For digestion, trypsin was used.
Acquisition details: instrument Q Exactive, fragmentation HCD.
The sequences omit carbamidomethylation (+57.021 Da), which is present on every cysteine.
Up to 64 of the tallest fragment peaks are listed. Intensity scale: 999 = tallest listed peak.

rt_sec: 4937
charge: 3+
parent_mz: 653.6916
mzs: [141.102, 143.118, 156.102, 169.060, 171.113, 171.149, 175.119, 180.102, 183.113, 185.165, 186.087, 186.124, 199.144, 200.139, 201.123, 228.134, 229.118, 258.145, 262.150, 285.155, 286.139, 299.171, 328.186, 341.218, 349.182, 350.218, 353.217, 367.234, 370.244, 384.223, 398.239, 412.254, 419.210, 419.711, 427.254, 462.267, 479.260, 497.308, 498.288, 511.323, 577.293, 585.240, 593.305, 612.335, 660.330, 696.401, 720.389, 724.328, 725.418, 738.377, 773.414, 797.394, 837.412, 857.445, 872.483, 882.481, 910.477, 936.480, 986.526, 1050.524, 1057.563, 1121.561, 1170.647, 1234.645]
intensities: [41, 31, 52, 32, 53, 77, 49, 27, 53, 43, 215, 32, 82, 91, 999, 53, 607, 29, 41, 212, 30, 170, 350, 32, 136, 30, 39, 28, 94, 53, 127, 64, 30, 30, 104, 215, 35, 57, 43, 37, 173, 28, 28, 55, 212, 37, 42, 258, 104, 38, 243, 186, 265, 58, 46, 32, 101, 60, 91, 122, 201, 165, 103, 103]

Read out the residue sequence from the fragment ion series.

A neutral mass of 1958.053 Da follows from the precursor at m/z 653.6916 with charge 3+.

We read the y series from the C-terminus, starting from water plus a proton (19.018):
y1 175.119: +156.101 = R
y2 262.150: +87.031 = S
y3 349.182: +87.032 = S
y4 462.267: +113.085 = L/I
y5 577.293: +115.026 = D
y6 724.328: +147.035 = M(+15.99)
y7 837.412: +113.084 = L/I
y8 936.480: +99.068 = V
y9 1050.524: +114.044 = N
y10 1121.561: +71.037 = A
y11 1234.645: +113.084 = L/I
From the last y ion to the intact peptide (MH+): 724.42 = an unread stretch

Series: b; read from: N-terminus; start: a proton (1.007):
b2 229.118: +228.111 = a gap (could be D + L/I, or E + V, or M + P, in either order)
b3 328.186: +99.068 = V
b4 427.254: +99.068 = V
b5 498.288: +71.034 = A
b6 612.335: +114.047 = N
b7 725.418: +113.083 = L/I

From these steps alone: {228.111}VVANLLANVLM(+15.99)DLSSR. L stands for leucine or isoleucine, which have the same mass.

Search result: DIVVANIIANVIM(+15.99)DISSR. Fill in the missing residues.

228.111 Da is DI, whose residues add up to 228.111.
Its calculated mass is 1958.051 Da, and the precursor gives 1958.053.

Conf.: 99%
Explained peaks: 175.119 y1, 262.150 y2, 349.182 y3, 462.267 y4, 577.293 y5, 724.328 y6, 837.412 y7, 419.210 y7^2+, 936.480 y8, 1050.524 y9, 1121.561 y10, 1234.645 y11, 229.118 b2, 328.186 b3, 427.254 b4, 498.288 b5, 612.335 b6, 725.418 b7, 660.330 y6-CH4SO, 773.414 y7-CH4SO, 872.483 y8-CH4SO, 986.526 y9-CH4SO, 1057.563 y10-CH4SO, 1170.647 y11-CH4SO, 201.123 a2, 143.118 int(VA-CO), 171.113 int(VA), 171.149 int(VV-CO), 186.087 int(AN), 199.144 int(VV), 200.139 int(NI-CO), 228.134 int(NI), 285.155 int(VAN), 299.171 int(ANI), 341.218 int(NII), 384.223 int(VVAN), 398.239 int(VANI), 412.254 int(ANII), 419.711 y7^2+ isotope